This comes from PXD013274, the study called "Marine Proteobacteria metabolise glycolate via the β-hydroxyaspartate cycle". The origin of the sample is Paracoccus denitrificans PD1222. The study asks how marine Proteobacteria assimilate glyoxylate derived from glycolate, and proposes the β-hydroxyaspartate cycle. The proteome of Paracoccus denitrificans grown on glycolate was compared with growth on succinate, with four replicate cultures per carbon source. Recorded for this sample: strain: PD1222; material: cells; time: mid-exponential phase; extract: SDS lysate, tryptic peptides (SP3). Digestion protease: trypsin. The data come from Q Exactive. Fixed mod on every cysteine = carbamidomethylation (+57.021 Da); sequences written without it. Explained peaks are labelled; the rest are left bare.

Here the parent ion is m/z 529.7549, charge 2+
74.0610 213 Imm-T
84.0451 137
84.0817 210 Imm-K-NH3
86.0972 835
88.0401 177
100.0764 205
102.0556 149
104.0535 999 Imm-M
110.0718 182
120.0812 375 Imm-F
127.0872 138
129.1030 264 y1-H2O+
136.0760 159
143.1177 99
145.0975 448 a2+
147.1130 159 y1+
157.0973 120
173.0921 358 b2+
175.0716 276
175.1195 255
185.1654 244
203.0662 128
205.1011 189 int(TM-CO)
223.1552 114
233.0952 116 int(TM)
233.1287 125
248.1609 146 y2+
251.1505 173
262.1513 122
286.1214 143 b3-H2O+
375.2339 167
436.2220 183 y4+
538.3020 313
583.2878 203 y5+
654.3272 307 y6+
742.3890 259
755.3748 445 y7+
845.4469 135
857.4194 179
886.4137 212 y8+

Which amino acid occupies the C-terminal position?
The residue is lysine (K).

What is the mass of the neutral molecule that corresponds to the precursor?
Evaluating 2 × (m/z − 1.00728) gives 1057.495 Da.

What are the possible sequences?
- ATMTAFGMTK, probability 0.99

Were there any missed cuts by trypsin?
Count: 0.

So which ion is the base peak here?
m/z: 104.0535 | Ion: Imm-M | Description: the immonium ion of methionine

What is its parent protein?
Citramalate synthase (Pden_4062, A1B9D4), residues 67 to 76.